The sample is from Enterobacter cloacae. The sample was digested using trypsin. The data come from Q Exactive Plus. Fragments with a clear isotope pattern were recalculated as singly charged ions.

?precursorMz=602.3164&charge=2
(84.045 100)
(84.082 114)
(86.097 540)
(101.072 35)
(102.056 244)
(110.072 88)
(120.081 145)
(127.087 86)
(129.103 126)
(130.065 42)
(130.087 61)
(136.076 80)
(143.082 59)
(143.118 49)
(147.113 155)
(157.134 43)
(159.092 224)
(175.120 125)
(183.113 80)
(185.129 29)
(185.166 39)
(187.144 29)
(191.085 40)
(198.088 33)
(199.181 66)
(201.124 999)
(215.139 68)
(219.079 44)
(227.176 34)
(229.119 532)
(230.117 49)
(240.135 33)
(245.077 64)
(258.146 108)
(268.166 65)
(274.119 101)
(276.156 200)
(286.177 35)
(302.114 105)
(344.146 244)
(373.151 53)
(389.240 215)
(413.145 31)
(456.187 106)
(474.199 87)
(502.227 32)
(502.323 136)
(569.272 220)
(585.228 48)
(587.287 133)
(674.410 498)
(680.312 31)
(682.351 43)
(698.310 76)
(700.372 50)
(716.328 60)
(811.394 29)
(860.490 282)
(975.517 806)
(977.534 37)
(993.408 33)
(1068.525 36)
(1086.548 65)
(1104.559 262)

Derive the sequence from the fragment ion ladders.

Neutral precursor mass: 1202.618 Da, from m/z 602.3164 at charge 2+.

y ladder, read from the C-terminal end, beginning with water plus a proton (19.018):
y1 147.113: +128.095 = K
y2 276.156: +129.043 = E
y3 389.240: +113.084 = L/I
y4 502.323: +113.083 = L/I
y6 674.410: +172.087 = a mass that would fit A + T
y7 860.490: +186.080 = W
y8 975.517: +115.027 = D
y9 1104.559: +129.042 = E
Mass difference, last y ion to MH+: 99.07 = V

From the N-terminus, the b series, with one proton (1.007) as its origin:
b2 229.119: +228.112 = a mass that would fit D + L/I, or E + V, or M + P
b3 344.146: +115.027 = D

Reading, N- to C-terminus: VEDW[gap 172.087]LLEK (unresolved stretches are given as masses). Each L may be isoleucine.

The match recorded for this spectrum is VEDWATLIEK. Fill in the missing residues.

Gap 172.087 -> AT (172.085)
Peptide mass: 1202.618 Da (calculated).

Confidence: 0.99
Assigned peaks:
201.124	a2
975.517	y8
86.097	imm. L/I
229.119	b2
674.410	y6
860.490	y7
1104.559	y9
344.146	b3
102.056	imm. E
159.092	imm. W
389.240	y3
276.156	y2
147.113	y1
502.323	y4
129.103	y1-H2O
84.082	imm. K-NH3
258.146	y2-H2O
302.114	int(DW)
274.119	int(DW-CO)
84.045	imm. E-H2O
474.199	int(DWAT)
215.139	int(TL)
199.181	int(LI-CO)
1086.548	y9-H2O
268.166	int(ATL-H2O)
245.077	int(ED)
130.087	y1-NH3
373.151	int(DWA)
286.177	int(ATL)
227.176	int(LI)
187.144	int(TL-CO)